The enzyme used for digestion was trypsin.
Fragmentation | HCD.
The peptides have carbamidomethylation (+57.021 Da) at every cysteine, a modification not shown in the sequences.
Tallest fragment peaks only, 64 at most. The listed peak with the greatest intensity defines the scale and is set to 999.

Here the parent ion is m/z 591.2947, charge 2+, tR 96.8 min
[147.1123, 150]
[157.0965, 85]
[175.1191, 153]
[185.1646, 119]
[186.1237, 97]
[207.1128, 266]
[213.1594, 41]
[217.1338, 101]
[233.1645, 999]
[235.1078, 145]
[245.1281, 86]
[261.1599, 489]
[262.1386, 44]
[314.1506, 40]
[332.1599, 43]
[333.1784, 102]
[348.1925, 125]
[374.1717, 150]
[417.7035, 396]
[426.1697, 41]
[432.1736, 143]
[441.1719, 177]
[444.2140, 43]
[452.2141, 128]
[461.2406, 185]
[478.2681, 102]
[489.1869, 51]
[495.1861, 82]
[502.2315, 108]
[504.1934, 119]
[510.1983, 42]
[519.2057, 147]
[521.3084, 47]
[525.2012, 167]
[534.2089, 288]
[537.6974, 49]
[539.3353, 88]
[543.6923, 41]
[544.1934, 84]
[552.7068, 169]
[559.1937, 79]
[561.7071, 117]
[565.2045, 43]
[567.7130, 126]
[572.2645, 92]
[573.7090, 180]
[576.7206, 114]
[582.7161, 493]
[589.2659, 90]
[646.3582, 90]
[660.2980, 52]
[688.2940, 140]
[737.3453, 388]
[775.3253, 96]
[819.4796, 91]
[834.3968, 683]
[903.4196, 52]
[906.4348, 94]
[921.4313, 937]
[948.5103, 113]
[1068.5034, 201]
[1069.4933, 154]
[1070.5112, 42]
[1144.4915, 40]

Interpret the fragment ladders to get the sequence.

Precursor (2+) at m/z 591.2947: neutral mass 1180.575 Da.

y series | from C-terminus | start H2O + H+ (19.018):
y1 147.1123: +128.0945 = K
y2 262.1386: +115.0263 = D
y3 333.1784: +71.0398 = A
y4 461.2406: +128.0622 = Q
y6 737.3453: +276.1047 = tentatively E + F, order unknown
y7 834.3968: +97.0515 = P
y8 921.4313: +87.0345 = S
y9 1068.5034: +147.0721 = F
Final y -> MH+: 113.08 = L/I

For the b series, read from the N-terminus and start from a proton (1.007):
b2 261.1599: +260.1526 = tentatively F + L/I, order unknown
b3 348.1925: +87.0326 = S

What the steps support is LFSP<gap 276.1047>QADK; they leave the rest open. Leu and Ile weigh the same, so both are written L.

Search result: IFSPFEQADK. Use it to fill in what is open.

FE weighs 276.111, for the gap of 276.1047.
Whole peptide: calculated 1180.576 Da, measured 1180.575.

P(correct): 99%
Fragment assignments: 147.11 y(1); 262.14 y(2); 333.18 y(3); 461.24 y(4); 737.35 y(6); 834.40 y(7); 417.70 y(7)^2+; 921.43 y(8); 1068.50 y(9); 261.16 b(2); 348.19 b(3); 444.21 y(4)-NH3; 572.26 y(5)-H2O; 452.21 y(8)-H2O^2+; 903.42 b(8)-NH3; 233.16 a(2); 207.11 internal FS-CO; 217.13 internal PF-CO; 235.11 internal FS; 245.13 internal PF; 314.15 internal FSP-H2O; 332.16 internal FSP; 374.17 internal PFE; 502.23 internal PFEQ; 688.29 internal PFEQAD